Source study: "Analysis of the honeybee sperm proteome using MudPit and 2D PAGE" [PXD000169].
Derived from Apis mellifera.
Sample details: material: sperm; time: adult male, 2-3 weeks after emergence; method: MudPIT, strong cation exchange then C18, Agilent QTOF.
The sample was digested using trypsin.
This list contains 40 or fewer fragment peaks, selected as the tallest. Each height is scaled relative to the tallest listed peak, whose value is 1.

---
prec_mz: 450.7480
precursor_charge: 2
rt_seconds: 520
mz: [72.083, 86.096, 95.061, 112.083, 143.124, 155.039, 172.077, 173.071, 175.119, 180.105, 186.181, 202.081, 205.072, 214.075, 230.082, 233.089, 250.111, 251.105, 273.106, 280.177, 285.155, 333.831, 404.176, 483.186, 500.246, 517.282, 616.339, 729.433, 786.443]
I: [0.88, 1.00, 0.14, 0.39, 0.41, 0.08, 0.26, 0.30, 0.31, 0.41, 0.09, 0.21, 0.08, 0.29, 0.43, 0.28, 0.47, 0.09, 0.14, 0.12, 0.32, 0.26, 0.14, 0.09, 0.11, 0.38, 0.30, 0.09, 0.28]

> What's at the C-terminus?
Arginine (R)

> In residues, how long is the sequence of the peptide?
Its length is 8 residues.

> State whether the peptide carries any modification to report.
No modification to report.

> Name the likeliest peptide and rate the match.
1) NGIVINDR [high, 99%]

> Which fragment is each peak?
72.083 V immonium; 86.096 L/I immonium; 155.039 b_2-17; 172.077 b_2; 175.119 y_1; 285.155 b_3; 404.176 y_3; 500.246 y_4-17; 517.282 y_4; 616.339 y_5; 729.433 y_6; 786.443 y_7

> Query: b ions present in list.
b2 and b3.

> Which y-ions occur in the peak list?
y1, y3, y4, y5, y6 and y7.